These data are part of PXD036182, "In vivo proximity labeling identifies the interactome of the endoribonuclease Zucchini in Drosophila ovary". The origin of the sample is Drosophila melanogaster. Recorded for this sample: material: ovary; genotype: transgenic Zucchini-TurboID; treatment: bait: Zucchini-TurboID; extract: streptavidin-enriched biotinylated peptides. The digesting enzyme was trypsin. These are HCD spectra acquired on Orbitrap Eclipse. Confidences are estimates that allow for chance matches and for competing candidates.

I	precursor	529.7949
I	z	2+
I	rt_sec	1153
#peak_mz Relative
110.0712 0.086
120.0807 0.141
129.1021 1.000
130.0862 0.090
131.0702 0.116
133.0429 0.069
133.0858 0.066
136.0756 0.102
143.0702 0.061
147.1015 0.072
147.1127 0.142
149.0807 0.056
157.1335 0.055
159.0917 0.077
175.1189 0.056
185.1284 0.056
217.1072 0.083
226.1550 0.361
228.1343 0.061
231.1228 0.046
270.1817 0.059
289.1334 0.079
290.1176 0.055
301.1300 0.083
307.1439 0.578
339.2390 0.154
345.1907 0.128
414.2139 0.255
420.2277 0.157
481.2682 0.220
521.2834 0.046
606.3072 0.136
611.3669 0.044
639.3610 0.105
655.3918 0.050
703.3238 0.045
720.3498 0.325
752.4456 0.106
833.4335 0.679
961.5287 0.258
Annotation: 147.11: y1; 307.14: y2; 420.23: y3; 606.31: y4; 720.35: y5; 833.43: y6; 961.53: y7; 481.27: y7++; 226.16: b2; 339.24: b3; 639.36: b5; 752.45: b6; 129.10: y1-H2O; 130.09: y1-NH3; 289.13: y2-H2O; 290.12: y2-NH3; 703.32: y5-NH3; 611.37: a5; 521.28: precursor-NH3++; 228.13: internal-IN; 301.13: internal-NW; 414.21: internal-INW; 133.04: immonium C(cam); 159.09: immonium W
Leading candidate: PKINWIC[Carbamidomethyl]K, near certain
Modifications: carbamidomethylation on C7
Precursor mass error: +0.9 ppm
Backbone bonds with an ion: 7 of 7
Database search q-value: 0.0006
Protein: Large ribosomal subunit protein eL15 (RpL15, O17445)
Position in protein: 146-153
Organism: Drosophila melanogaster
Measured neutral mass: 1057.575 Da